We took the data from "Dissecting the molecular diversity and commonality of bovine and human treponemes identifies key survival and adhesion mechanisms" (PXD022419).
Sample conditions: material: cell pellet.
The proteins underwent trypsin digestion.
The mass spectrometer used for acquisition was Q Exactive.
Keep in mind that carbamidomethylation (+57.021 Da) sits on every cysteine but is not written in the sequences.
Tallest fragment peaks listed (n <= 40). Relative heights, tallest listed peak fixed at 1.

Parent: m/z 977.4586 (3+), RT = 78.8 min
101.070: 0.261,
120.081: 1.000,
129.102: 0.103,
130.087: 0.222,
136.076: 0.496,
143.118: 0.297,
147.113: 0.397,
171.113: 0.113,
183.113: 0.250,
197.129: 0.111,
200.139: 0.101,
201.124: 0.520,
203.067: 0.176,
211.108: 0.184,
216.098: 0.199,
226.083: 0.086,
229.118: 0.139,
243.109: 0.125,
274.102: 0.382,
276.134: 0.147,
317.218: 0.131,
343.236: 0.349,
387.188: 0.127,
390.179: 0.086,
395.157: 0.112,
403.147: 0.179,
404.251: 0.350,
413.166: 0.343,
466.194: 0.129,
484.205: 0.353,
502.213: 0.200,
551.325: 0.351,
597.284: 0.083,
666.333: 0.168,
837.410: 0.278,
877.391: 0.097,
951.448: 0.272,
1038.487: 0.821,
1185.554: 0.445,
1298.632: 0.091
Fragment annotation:
y(1): 147.113
y(3): 317.218
y(4): 404.251
y(5): 551.325
y(8): 837.410
y(9): 951.448
y(10): 1038.487
y(11): 1185.554
y(12): 1298.632
b(2): 229.118
b(5): 502.213
y(1)-H2O: 129.102
y(1)-NH3: 130.087
b(2)-H2O: 211.108
b(4)-H2O: 413.166
b(5)-H2O: 484.205
b(6)-H2O: 597.284
a(2): 201.124
internal GL-CO: 143.118
internal GL: 171.113
internal SD: 203.067
internal SQ: 216.098
internal QN: 243.109
internal SDA: 274.102
internal FQ: 276.134
internal SDAI: 387.188
internal FQN: 390.179
internal YSSQ: 466.194
immonium Q: 101.070
immonium F: 120.081
immonium Y: 136.076
Candidate: EVSDAIYSSQYFQNLFSNGNDFSGLK (highly likely, 90%)
PTMs: none
Chemical formula: C131H188N32O45
Error: +4.5 ppm
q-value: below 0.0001